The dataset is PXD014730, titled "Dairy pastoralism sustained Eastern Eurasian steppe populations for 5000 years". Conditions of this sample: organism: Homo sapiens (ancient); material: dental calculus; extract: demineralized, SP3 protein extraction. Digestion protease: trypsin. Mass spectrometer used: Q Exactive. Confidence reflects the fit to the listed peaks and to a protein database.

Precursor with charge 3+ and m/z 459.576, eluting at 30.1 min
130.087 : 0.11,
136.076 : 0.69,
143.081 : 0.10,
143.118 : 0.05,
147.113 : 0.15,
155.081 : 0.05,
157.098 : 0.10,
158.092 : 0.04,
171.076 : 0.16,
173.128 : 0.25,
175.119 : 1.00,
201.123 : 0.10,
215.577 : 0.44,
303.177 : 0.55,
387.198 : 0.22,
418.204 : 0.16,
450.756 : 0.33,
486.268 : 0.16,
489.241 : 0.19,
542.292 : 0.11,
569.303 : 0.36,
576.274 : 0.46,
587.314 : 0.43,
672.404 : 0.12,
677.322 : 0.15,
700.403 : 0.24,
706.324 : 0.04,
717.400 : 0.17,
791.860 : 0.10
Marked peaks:
- y1-NH3, 158.092
- int VT-CO, 173.128
- y1, 175.119
- int VT, 201.123
- y3, 303.177
- b3, 387.198
- y4, 418.204
- b4, 486.268
- y5, 489.241
- b5-H2O, 569.303
- y6, 576.274
- b5, 587.314
- a6, 672.404
- y7, 677.322
- b6, 700.403
Peptide candidates:
1) RTEVTLTSADGAR, 99%
Modified residues: none | Calculated monoisotopic mass: 1375.7056 Da | Intensity explained: 63% | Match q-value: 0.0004 | Precursor neutral mass: 1375.706 Da | Residues whose order the peaks leave open: R1-E3, G11-A12